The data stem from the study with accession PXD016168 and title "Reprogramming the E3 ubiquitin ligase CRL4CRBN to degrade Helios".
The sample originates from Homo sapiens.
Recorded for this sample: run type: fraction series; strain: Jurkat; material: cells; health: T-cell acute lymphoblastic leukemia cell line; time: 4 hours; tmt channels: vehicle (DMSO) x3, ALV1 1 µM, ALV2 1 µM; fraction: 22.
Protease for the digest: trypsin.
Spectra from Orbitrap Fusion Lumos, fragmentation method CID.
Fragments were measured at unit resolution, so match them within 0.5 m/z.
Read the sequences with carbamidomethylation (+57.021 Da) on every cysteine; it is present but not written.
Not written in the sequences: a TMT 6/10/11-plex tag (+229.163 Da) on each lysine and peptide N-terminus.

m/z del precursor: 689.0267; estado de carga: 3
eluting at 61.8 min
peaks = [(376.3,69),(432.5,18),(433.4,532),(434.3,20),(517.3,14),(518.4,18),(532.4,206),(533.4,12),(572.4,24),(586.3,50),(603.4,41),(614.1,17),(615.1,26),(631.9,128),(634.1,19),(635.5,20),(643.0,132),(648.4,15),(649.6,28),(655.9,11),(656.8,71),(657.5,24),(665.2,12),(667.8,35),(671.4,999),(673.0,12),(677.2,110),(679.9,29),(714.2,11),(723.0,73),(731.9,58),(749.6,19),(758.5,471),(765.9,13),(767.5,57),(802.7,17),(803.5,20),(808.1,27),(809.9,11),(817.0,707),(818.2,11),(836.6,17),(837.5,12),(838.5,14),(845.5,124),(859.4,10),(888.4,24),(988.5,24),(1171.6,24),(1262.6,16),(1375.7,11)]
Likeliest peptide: ENVN(deam)ATENCISAVGK
Conf.: 0.80
Other candidates: EN(deam)VNATENCISAVGK (0.15)
The site of the modification is ambiguous.
Protein match: Importin-5 (IPO5, O00410) | Organism: Homo sapiens | Neutral mass: 2064.058 Da
Annotation for the leading candidate:
| m/z | ion |
|---|---|
| 817.0 | b13 2+ |
| 433.4 | y2 |
| 758.5 | b5 |
| 532.4 | y3 |
| 631.9 | b9 2+ |
| 845.5 | b14 2+ |
| 723.0 | b11-H2O 2+ |
| 376.3 | y1 |
| 731.9 | b11 2+ |
| 767.5 | b12 2+ |
| 586.3 | y4-NH3 |
| 603.4 | y4 |
| 808.1 | b13-H2O 2+ |
| 572.4 | b3 |
| 988.5 | b7 |
| 434.3 | y2 13C |
| 1262.6 | b9 |
| 533.4 | y3 13C |
| 1375.7 | b10 |